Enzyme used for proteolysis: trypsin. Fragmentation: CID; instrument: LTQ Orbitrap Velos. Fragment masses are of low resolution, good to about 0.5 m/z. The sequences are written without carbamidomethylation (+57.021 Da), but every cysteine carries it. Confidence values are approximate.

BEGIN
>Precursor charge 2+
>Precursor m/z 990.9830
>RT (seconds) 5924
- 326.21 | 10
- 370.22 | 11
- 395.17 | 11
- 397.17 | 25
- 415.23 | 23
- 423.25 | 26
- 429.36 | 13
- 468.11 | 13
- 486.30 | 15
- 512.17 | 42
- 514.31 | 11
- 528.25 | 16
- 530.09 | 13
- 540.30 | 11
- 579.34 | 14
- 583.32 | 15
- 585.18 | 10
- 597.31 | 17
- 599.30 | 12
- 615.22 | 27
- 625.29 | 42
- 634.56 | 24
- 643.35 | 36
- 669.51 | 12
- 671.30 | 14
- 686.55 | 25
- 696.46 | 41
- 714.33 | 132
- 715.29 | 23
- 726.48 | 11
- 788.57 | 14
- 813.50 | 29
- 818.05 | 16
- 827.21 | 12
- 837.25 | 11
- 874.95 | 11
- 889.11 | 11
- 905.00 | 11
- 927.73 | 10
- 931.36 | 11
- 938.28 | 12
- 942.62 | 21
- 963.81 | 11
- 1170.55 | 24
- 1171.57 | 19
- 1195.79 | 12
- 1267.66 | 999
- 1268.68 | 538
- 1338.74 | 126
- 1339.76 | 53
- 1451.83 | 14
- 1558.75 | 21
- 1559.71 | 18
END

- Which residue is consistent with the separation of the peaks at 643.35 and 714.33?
  Gap 70.98: alanine (A), residue mass 71.04.

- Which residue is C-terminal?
  Lysine, written K.

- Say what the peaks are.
  423.25: y3 +YLK, 579.34: y5 +GV, 726.48: y6 +F, 813.50: y7 +S, 942.62: y8 +E, 1170.55: y10 +PM, 1267.66: y11 +P, 634.56: y11++, 1338.74: y12 +A, 415.23: b4, 643.35: b6 +DL, 714.33: b7 +A, 1558.75: b15, 397.17: b4-H2O, 512.17: b5-H2O, 625.29: b6-H2O, 696.46: b7-H2O, 615.22: a6, 686.55: a7, 715.29: b7 M+1, 1171.57: y10 M+1, 1268.68: y11 M+1, 1339.76: y12 M+1, 1559.71: b15 M+1

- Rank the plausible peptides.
  EVADDLAPPMESFGVYLK - 99%

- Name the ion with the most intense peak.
  Ion y11 is the peak at m/z 1267.66: the last 11 residues (PPMESFGVYLK), charge 1+.

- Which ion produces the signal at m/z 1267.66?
  Peak m/z 1267.66 -> y11: the last 11 residues (PPMESFGVYLK), charge 1+.